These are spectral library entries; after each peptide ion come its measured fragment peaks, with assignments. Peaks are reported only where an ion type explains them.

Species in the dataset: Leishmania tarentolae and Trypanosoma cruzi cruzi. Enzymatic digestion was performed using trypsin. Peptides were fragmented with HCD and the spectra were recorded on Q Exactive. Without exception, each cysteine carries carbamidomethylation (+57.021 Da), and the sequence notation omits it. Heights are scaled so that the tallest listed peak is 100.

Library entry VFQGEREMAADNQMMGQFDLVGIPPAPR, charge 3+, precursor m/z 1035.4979
219.15 3 a2
243.11 2 internal-NQ
247.14 2 b2
255.15 1 y2-NH3
266.15 3 internal-PPA
269.16 1 y5^2+
272.17 9 y2
276.13 2 internal-FQ
317.13 2 internal-MGQ
358.14 1 internal-DNQ
374.15 2 internal-NQM
375.20 1 b3
391.16 1 internal-QFD
429.18 1 internal-ADNQ
440.26 4 y4
448.18 1 internal-GQFD
520.29 4 y5-NH3
537.32 100 y5
650.40 3 y6
707.42 19 y7
717.36 1 b6
738.83 1 b13^2+
806.49 8 y8
846.41 2 b7
919.57 4 y9
977.46 4 b8
1020.49 1 y19-NH3^2+
1048.49 5 b9
1119.53 4 b10
1181.67 7 y11
1234.55 6 b11
1309.72 1 y12
1310.73 2 y12 13C
1348.60 2 b12
1349.61 3 b12 13C
1366.75 7 y13
1448.66 1 a13
1476.65 3 b13
1497.80 4 y14
1607.71 4 b14
1628.84 1 y15
1738.75 3 b15
1739.75 4 b15 13C
1795.76 1 b16
1923.80 1 b17
Probability: 0.99

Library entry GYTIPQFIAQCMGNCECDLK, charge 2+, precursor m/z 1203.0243
193.10 17 a2
198.12 4 internal-PQ-CO
221.09 30 b2
226.12 55 internal-PQ
260.20 17 y2
276.13 5 internal-QF
304.13 91 b3-H2O
322.14 100 b3
373.19 51 internal-PQF
375.22 5 y3
389.22 14 internal-QFI
417.21 25 b4-H2O
486.27 28 internal-IPQF
535.25 10 y4
557.31 11 internal-PQFIA
664.30 4 y5
685.37 10 internal-PQFIAQ
789.39 7 b7-H2O
824.33 10 y6
902.49 4 b8-H2O
938.37 9 y7
985.92 8 y16^2+
995.39 18 y8
1126.43 14 y9
1269.42 4 y10-NH3
1286.47 26 y10
1397.50 11 y11-NH3
1414.54 17 y11
1485.56 54 y12
1598.64 22 y13
1745.72 20 y14
1873.76 6 y15
1953.83 6 y16-NH3
1970.84 58 y16
Probability: 0.99